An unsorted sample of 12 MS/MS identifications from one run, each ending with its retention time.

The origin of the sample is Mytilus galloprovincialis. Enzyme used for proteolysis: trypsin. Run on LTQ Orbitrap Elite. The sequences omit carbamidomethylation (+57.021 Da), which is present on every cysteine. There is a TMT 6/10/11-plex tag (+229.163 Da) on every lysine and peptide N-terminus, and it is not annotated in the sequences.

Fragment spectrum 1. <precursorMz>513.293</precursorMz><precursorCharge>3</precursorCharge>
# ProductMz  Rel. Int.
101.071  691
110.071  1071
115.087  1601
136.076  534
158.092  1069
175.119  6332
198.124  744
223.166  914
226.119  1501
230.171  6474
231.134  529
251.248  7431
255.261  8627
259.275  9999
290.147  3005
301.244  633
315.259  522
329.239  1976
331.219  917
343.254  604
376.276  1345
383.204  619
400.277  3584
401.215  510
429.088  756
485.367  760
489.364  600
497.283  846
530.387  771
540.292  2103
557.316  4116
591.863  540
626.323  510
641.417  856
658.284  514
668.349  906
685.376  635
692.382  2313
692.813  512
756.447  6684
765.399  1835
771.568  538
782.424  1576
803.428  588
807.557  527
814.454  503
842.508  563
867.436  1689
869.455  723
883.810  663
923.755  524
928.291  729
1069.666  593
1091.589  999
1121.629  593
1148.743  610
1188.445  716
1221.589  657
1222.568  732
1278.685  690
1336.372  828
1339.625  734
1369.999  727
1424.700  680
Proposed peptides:
- VALQDPQPERR (confidence 99%)
Annotated peaks: Imm-Q (101.07), y1-NH3 (158.09), y1 (175.12), cleaved tag (230.17), a1 (301.24), b1 (329.24), y2 (331.22), y6-NH3^2 (383.20), b2 (400.28), a3 (485.37), y4-NH3 (540.29), y4 (557.32), b4 (641.42), y5-NH3 (668.35), y5 (685.38), b5 (756.45), y6-NH3 (765.40), y6 (782.42)
Recorded at 58.8 min

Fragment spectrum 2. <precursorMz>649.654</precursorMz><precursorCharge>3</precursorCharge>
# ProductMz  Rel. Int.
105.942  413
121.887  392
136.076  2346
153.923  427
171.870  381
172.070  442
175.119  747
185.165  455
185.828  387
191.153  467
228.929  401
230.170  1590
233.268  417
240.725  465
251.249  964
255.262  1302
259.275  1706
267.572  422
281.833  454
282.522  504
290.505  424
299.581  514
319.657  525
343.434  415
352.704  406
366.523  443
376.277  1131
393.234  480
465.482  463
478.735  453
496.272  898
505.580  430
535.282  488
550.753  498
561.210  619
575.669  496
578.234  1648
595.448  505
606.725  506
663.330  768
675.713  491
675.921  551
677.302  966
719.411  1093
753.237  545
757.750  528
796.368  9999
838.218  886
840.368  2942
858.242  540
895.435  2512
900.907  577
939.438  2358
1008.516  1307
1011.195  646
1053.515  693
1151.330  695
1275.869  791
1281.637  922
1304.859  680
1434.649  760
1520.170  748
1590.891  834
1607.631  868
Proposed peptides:
- YSNSDVIVYVGCGER (confidence 99%)
Annotated peaks: Imm-Y (136.08), y1 (175.12), cleaved tag (230.17), b1 (393.23), y5-NH3 (561.21), y5 (578.23), b4-H2O (663.33), y6 (677.30), b5 (796.37), y7 (840.37), b6 (895.44), y8 (939.44), b7 (1008.52)
Recorded at 125.5 min

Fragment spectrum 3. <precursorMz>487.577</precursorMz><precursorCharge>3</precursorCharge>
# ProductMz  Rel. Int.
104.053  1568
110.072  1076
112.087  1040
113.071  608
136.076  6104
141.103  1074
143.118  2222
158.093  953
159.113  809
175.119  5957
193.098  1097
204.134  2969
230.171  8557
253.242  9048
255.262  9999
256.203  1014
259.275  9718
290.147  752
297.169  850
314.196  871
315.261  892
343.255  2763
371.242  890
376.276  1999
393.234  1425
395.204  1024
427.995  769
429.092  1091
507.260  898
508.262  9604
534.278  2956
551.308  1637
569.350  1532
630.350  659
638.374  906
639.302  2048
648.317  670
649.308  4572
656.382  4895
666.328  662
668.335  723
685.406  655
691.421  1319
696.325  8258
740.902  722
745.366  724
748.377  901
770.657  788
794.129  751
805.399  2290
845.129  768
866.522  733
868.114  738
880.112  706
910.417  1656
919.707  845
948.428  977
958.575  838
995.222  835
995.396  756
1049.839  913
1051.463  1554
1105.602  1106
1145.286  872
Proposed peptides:
- YDMGVDGYRR (confidence 99%)
Annotated peaks: Imm-M (104.05), Imm-R-NH3 (112.09), Imm-Y (136.08), y1-NH3 (158.09), y1 (175.12), cleaved tag (230.17), y2-NH3 (314.20), b1 (393.23), b2 (508.26), y4-NH3 (534.28), y4 (551.31), b3 (639.30), y5-H2O (648.32), y5-NH3 (649.31), y5 (666.33), b4 (696.33), y6-NH3 (748.38), y7-NH3 (805.40), b6 (910.42), y9-NH3 (1051.46)
Recorded at 76.3 min

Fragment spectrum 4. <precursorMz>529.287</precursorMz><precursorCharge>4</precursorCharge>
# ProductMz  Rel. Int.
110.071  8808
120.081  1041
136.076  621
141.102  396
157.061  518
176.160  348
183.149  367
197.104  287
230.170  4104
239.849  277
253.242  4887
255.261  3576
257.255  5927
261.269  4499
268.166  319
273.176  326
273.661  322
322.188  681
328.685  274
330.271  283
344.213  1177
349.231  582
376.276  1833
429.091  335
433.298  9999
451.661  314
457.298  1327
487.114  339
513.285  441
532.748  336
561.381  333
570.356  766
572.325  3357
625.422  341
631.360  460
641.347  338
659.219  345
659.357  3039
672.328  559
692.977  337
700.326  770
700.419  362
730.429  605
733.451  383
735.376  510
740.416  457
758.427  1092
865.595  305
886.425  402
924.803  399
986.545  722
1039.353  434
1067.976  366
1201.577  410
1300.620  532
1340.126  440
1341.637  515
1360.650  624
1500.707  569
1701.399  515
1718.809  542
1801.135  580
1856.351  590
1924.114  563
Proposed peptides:
- NIDSVLDREGESHGK (confidence 99%)
Annotated peaks: Imm-H (110.07), cleaved tag (230.17), b1 (344.21), y1 (376.28), y2 (433.30), b2 (457.30), y3 (570.36), b3 (572.33), a4 (631.36), b4-H2O (641.35), b4 (659.36), a5 (730.43), b5-H2O (740.42), b5 (758.43), b7 (986.55)
Recorded at 84.0 min

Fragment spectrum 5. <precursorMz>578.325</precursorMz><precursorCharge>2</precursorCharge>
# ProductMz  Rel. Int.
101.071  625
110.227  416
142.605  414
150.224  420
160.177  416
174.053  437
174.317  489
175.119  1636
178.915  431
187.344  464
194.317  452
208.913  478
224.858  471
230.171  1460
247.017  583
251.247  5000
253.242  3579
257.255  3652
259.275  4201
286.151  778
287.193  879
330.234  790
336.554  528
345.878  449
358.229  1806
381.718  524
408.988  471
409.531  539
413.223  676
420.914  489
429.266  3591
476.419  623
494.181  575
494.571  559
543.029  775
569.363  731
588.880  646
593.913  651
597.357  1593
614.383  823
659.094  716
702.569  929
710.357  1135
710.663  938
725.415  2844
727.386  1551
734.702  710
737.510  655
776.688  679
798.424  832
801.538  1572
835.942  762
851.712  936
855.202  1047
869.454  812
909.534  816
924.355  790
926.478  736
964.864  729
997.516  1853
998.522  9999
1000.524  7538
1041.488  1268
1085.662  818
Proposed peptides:
- GAAPAQQQR (confidence 99%)
Annotated peaks: Imm-Q (101.07), y1 (175.12), cleaved tag (230.17), y2-NH3 (286.15), b1 (287.19), a2 (330.23), b2 (358.23), y3-H2O (413.22), b3 (429.27), a5 (569.36), b5 (597.36), y6-NH3 (710.36), b6 (725.42), y6 (727.39), y7 (798.42), y8 (869.45)
Recorded at 19.3 min

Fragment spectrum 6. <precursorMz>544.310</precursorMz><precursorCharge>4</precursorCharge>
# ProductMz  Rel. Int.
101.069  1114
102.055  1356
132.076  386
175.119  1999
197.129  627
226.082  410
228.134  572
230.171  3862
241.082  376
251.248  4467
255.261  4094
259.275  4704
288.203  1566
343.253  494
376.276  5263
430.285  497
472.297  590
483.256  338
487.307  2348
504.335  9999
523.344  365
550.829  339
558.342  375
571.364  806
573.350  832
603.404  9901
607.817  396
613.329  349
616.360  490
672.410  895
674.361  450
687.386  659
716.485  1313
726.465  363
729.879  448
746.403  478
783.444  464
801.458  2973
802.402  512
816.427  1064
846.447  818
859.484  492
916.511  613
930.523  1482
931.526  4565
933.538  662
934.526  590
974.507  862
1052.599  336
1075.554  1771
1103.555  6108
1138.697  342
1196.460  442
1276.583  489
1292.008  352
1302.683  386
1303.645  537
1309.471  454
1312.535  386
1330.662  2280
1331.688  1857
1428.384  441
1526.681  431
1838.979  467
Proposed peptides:
- RTETEQELNQIVQK (confidence 99%)
Annotated peaks: Imm-E (102.06), internal LN (228.13), cleaved tag (230.17), y1 (376.28), y2-NH3 (487.31), y2 (504.34), y3 (603.40), b3 (616.36), y4 (716.49), b10^2 (729.88), b5 (846.45), b6 (974.51), a7 (1075.55), b7 (1103.56), a9 (1302.68), b9 (1330.66)
Recorded at 105.3 min

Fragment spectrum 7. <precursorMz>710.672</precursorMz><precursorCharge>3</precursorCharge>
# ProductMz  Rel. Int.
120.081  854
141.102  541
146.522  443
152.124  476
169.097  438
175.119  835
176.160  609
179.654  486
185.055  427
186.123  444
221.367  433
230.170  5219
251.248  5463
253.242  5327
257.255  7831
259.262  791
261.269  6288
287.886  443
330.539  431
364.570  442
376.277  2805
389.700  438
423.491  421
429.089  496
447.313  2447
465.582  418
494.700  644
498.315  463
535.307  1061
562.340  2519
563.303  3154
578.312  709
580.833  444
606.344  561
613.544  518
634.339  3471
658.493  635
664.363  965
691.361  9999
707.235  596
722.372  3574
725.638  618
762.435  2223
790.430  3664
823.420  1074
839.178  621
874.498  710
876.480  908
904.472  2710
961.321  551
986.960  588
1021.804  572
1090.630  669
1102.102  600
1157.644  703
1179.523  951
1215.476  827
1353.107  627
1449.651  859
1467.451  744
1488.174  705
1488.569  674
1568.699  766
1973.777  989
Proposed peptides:
- EGFAGVNCDQTCDAK (confidence 99%)
Annotated peaks: Imm-F (120.08), cleaved tag (230.17), y1 (376.28), y2 (447.31), a3 (535.31), y3 (562.34), b3 (563.30), a4 (606.34), b4 (634.34), b5 (691.36), y4 (722.37), a6 (762.44), b6 (790.43), y5 (823.42), a7 (876.48), b7 (904.47), b9 (1179.52)
Recorded at 96.7 min

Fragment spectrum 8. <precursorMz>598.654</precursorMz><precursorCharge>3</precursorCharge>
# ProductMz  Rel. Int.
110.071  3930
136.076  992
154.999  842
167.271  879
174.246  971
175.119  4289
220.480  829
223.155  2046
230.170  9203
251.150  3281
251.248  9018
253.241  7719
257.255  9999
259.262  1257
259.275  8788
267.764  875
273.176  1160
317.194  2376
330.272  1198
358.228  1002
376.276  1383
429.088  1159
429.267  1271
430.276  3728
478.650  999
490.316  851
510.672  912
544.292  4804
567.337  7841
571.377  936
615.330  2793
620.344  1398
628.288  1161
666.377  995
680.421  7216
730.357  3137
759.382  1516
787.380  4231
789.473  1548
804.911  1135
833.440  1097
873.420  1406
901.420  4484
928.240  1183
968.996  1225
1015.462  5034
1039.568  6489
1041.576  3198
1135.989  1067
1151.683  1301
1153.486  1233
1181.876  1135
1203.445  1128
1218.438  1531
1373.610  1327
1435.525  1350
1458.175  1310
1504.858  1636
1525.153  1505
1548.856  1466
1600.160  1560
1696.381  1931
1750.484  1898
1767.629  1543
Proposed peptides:
- QADADGNNVLHIAAR (confidence 99%)
Annotated peaks: Imm-H (110.07), y1 (175.12), cleaved tag (230.17), y3 (317.19), b1 (358.23), b2 (429.27), y4 (430.28), b3 (544.29), y5 (567.34), b4 (615.33), y6 (680.42), b5 (730.36), a6 (759.38), b6 (787.38), a7 (873.42), b7 (901.42), b8 (1015.46)
Recorded at 82.1 min

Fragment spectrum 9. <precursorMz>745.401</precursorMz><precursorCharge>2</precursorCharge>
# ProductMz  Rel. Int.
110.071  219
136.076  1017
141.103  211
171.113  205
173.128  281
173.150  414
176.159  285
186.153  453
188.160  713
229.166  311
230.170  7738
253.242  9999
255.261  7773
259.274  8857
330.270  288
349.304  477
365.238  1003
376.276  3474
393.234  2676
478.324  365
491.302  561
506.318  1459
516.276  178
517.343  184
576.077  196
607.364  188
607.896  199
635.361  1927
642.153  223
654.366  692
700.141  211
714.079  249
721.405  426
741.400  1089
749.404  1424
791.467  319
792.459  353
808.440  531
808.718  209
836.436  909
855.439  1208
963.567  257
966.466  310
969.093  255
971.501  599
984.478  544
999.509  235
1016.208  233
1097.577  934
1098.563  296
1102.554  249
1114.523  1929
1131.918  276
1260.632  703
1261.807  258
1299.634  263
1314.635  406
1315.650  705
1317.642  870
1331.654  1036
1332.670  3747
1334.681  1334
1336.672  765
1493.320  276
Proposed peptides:
- YLENSYDK (confidence 99%)
Annotated peaks: Imm-Y (136.08), cleaved tag (230.17), a1 (365.24), y1 (376.28), b1 (393.23), a2 (478.32), y2 (491.30), b2 (506.32), a3 (607.36), b3 (635.36), y3 (654.37), a4 (721.41), y4 (741.40), b4 (749.40), a5 (808.44), b5 (836.44), y5 (855.44), y6-H2O (966.47), a6 (971.50), y6 (984.48), b6 (999.51), y7 (1097.58), b7 (1114.52)
Recorded at 95.9 min

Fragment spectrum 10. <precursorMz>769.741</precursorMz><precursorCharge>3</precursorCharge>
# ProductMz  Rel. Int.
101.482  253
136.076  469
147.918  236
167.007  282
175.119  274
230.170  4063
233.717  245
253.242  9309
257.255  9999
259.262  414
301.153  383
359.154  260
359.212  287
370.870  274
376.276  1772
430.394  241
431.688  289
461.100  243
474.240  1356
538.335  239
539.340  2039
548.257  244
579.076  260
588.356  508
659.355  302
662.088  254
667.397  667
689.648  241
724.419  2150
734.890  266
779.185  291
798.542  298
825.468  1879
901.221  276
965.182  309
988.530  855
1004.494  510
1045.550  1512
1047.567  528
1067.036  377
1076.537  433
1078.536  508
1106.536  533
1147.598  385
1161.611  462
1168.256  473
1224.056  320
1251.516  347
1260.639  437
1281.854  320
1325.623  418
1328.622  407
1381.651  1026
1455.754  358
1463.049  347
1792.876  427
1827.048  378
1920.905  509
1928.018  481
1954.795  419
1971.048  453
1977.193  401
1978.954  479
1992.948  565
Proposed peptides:
- EDKSENTGYTGQYK (confidence 99%)
Annotated peaks: Imm-Y (136.08), cleaved tag (230.17), b1 (359.21), y1 (376.28), b2 (474.24), y2 (539.34), y3 (667.40), y4 (724.42), y5 (825.47), y6 (988.53), y7 (1045.55), b5 (1047.57), b6 (1161.61), y9 (1260.64)
Recorded at 74.2 min

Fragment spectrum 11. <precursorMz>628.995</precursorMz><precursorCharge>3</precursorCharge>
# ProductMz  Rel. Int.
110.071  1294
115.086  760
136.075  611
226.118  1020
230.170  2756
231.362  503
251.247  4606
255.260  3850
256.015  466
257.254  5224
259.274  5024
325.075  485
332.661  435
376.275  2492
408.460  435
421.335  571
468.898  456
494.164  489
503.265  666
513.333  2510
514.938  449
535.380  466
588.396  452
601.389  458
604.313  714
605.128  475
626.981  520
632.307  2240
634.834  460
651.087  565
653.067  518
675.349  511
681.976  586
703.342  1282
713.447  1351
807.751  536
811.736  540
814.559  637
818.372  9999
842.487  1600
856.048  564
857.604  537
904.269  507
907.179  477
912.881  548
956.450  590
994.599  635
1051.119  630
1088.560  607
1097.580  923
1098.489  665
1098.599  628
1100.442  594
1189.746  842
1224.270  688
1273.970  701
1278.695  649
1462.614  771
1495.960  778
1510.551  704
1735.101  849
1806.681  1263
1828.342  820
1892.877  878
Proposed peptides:
- GSEEADPQESLHK (confidence 99%)
Annotated peaks: Imm-H (110.07), cleaved tag (230.17), y1 (376.28), b3 (503.27), y2 (513.33), a4 (604.31), b4 (632.31), a5 (675.35), b5 (703.34), y4 (713.45), b6 (818.37), y5 (842.49)
Recorded at 67.5 min

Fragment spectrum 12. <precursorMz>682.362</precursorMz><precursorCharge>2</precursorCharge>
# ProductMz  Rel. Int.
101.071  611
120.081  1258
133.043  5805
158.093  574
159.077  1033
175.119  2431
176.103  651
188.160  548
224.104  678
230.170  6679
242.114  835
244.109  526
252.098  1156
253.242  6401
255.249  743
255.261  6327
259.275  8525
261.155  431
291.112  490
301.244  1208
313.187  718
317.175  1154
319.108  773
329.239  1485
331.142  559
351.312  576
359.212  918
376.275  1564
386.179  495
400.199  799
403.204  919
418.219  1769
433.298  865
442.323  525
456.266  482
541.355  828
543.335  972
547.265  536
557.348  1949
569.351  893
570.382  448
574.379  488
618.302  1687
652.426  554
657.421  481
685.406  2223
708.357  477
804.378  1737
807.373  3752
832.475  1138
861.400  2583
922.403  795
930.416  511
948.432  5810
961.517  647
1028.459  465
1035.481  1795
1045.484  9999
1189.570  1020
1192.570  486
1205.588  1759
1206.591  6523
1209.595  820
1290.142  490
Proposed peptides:
- VIDQFENNR (confidence 99%)
Annotated peaks: Imm-Q (101.07), Imm-F (120.08), y1-NH3 (158.09), y1 (175.12), cleaved tag (230.17), a1 (301.24), b1 (329.24), y3-NH3 (386.18), y3 (403.20), b2 (442.32), b3 (557.35), b4 (685.41), y6 (807.37), b5 (832.48), y7 (922.40), b6 (961.52), y8 (1035.48)
Recorded at 97.8 min